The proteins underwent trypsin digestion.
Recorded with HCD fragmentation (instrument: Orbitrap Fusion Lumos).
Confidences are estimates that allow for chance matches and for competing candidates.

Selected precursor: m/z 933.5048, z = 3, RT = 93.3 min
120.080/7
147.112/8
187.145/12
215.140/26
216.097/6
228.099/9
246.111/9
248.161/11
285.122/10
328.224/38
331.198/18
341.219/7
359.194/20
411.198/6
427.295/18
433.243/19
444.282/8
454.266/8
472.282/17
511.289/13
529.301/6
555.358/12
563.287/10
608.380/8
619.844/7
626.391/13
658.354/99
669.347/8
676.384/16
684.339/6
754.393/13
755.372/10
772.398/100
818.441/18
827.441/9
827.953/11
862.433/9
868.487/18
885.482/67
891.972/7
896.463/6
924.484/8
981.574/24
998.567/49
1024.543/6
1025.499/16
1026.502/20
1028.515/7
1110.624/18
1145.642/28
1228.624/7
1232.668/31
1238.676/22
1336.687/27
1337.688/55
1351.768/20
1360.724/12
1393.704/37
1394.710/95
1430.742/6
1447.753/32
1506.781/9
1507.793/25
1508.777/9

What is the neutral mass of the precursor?
Neutral mass = 3 × (m/z − 1.00728) = 2797.493 Da.

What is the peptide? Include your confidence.
TLLVQAGGQIEQISQSFLLNPQGQTK, 0.90

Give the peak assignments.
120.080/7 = imm F
147.112/8 = y1
187.145/12 = a2
215.140/26 = b2
216.097/6 = int. SQ
228.099/9 = ?
246.111/9 = ?
248.161/11 = y2
285.122/10 = ?
328.224/38 = b3
331.198/18 = ?
341.219/7 = int. LVQ
359.194/20 = y3-NH3
411.198/6 = int. PQGQ
427.295/18 = b4
433.243/19 = y4
444.282/8 = ?
454.266/8 = ?
472.282/17 = ?
511.289/13 = ?
529.301/6 = ?
555.358/12 = b5
563.287/10 = ?
608.380/8 = b6-H2O
619.844/7 = ?
626.391/13 = b6
658.354/99 = y6
669.347/8 = ?
676.384/16 = ?
684.339/6 = ?
754.393/13 = y7-H2O
755.372/10 = y7-NH3
772.398/100 = y7
818.441/18 = ?
827.441/9 = ?
827.953/11 = ?
862.433/9 = ?
868.487/18 = b9
885.482/67 = y8
891.972/7 = ?
896.463/6 = ?
924.484/8 = ?
981.574/24 = b10
998.567/49 = y9
1024.543/6 = ?
1025.499/16 = ?
1026.502/20 = ?
1028.515/7 = ?
1110.624/18 = b11
1145.642/28 = y10
1228.624/7 = ?
1232.668/31 = y11
1238.676/22 = b12
1336.687/27 = ?
1337.688/55 = ?
1351.768/20 = b13
1360.724/12 = y12
1393.704/37 = ?
1394.710/95 = ?
1430.742/6 = y13-NH3
1447.753/32 = y13
1506.781/9 = ?
1507.793/25 = ?
1508.777/9 = ?
Further peaks fit a co-eluting peptide: TSGLLGPTLYAEVGDIMK, 2+, precursor 932.99. Ions: b3 246.111, b5 472.282, b6 529.301, y5 563.287, y8 862.433, y9 1025.499, y12 1336.687, y13 1393.704